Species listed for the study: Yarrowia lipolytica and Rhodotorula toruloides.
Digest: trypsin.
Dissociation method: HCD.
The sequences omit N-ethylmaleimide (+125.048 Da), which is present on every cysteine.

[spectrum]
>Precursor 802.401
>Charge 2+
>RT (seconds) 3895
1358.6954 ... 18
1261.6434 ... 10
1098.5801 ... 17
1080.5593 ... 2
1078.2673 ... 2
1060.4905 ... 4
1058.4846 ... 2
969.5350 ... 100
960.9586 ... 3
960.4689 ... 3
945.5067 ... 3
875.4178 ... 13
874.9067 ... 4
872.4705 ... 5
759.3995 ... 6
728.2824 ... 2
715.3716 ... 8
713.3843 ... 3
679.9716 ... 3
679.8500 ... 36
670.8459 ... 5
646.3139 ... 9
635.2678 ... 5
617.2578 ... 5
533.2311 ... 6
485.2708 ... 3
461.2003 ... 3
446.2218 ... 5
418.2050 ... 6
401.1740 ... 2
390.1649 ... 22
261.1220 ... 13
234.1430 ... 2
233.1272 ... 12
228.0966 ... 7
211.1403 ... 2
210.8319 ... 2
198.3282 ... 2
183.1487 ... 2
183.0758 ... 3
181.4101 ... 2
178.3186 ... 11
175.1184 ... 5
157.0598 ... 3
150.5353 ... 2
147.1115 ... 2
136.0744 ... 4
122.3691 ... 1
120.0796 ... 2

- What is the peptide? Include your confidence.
  SSAPYEPLLLDNER
Conf.: very strong
Lower-ranked matches: -

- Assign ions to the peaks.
  136.0744 -> imm Y; 157.0598 -> b2-H2O; 175.1184 -> y1; 228.0966 -> b3-H2O; 233.1272 -> internal PY-CO; 261.1220 -> internal PY; 390.1649 -> internal PYE; 401.1740 -> y3-NH3; 418.2050 -> y3; 461.2003 -> internal APYE; 485.2708 -> y8++; 533.2311 -> y4; 617.2578 -> b6-H2O; 635.2678 -> b6; 646.3139 -> y5; 670.8459 -> y11-H2O++; 679.8500 -> y11++; 713.3843 -> internal PYEPLL; 715.3716 -> y12++; 759.3995 -> y6; 969.5350 -> y8; 1080.5593 -> y9-H2O; 1098.5801 -> y9; 1261.6434 -> y10; 1358.6954 -> y11

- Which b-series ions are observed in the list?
  b6.

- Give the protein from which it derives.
  Vacuolar protein 8 (RHTO0S_33e00584g, A0A061BIJ2, Rhodotorula toruloides), residues 13 to 26; number of other genes with the same peptide: 2.